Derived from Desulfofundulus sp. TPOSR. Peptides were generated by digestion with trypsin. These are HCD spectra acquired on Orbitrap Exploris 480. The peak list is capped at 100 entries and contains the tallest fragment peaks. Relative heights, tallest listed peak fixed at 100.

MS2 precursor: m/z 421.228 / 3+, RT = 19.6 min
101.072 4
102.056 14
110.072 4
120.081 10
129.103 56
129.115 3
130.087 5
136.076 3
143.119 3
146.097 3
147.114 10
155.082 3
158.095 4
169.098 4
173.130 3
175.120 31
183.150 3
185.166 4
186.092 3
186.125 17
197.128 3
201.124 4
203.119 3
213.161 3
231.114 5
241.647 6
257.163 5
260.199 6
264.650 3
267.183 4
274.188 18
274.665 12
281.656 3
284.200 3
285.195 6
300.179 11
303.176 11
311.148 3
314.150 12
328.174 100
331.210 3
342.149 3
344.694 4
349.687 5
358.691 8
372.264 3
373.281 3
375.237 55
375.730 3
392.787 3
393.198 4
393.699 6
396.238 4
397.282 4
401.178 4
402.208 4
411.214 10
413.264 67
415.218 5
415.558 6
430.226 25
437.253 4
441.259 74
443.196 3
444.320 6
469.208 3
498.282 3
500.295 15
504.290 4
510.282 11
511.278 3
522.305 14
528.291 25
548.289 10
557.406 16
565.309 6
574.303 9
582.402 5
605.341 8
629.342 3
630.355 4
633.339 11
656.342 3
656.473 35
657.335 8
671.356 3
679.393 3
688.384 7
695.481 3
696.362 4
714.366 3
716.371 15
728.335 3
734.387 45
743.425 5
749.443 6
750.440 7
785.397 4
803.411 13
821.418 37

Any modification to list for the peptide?
Yes. What should be reported: dehydration on T8.

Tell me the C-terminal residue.
Residue: arginine (R).

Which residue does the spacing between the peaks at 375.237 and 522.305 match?
Peak-to-peak difference 147.068; matches phenylalanine (F), residue mass 147.068.

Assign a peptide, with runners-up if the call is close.
RGGGLSET(-18.01)FTVR
ID confidence: very likely

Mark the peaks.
{"E immonium": 102.056, "F immonium": 120.081, "a1": 129.115, "y1-NH3": 158.095, "internal-LS-CO": 173.130, "y1": 175.120, "internal-LS": 201.124, "internal-T(-18.01)F-CO": 203.119, "internal-T(-18.01)F": 231.114, "y2-NH3": 257.163, "b6²⁺": 264.650, "y2": 274.188, "a4": 300.179, "y5²⁺": 303.176, "b4-NH3": 311.148, "b4": 328.174, "y6-H2O²⁺": 358.691, "y3": 375.237, "y7-H2O²⁺": 402.208, "y7²⁺": 411.214, "a5": 413.264, "b5": 441.259, "a6": 500.295, "y4-H2O": 504.290, "b6-H2O": 510.282, "y4": 522.305, "b6": 528.291, "y5": 605.341, "a7": 629.342, "b7": 657.335, "y6-H2O": 716.371, "y6": 734.387, "y7-H2O": 803.411, "y7": 821.418}

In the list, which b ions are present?
b4, b5, b6 and b7.